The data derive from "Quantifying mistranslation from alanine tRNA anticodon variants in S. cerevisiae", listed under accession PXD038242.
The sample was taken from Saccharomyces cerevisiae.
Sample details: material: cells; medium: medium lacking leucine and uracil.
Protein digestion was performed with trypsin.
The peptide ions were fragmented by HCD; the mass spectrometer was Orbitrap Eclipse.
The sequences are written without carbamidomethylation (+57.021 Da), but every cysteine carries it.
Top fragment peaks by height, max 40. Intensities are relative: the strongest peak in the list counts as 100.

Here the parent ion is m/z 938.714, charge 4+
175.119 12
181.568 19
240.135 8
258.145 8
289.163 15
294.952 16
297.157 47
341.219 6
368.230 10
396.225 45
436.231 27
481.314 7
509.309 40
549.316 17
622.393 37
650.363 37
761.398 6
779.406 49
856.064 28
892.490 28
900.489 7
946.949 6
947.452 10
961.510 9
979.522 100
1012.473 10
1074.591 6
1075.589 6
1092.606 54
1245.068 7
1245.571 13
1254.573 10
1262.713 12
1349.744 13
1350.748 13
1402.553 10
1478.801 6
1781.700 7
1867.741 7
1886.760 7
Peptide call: PAQVILPM[+15.9949]SPNHGTFGGDGMYSESK[+42.0106]LSLETLFNR
Match probability: 75%
Also possible: PAQVILPMSPNHGTFGGDGM[+15.9949]YSESK[+42.0106]LSLETLFNR - 20%
Neutral mass: 3750.827 Da
Annotated peaks for the leading candidate: 175.119: y1 | 240.135: internal-SK[+42.0106]-18 | 258.145: internal-SK[+42.0106] | 289.163: y2 | 297.157: b3 | 341.219: internal-QVI | 368.230: a4 | 396.225: b4 | 436.231: y3 | 481.314: a5 | 509.309: b5 | 549.316: y4 | 622.393: b6 | 650.363: y5 | 761.398: y6-18 | 779.406: y6 | 892.490: y7 | 946.949: b19^2 | 947.452: b19^2 M+1 | 961.510: y8-18 | 979.522: y8 | 1012.473: b20^2 | 1074.591: y9-18 | 1075.589: y9-17 | 1092.606: y9 | 1262.713: y10 | 1349.744: y11 | 1350.748: y11 M+1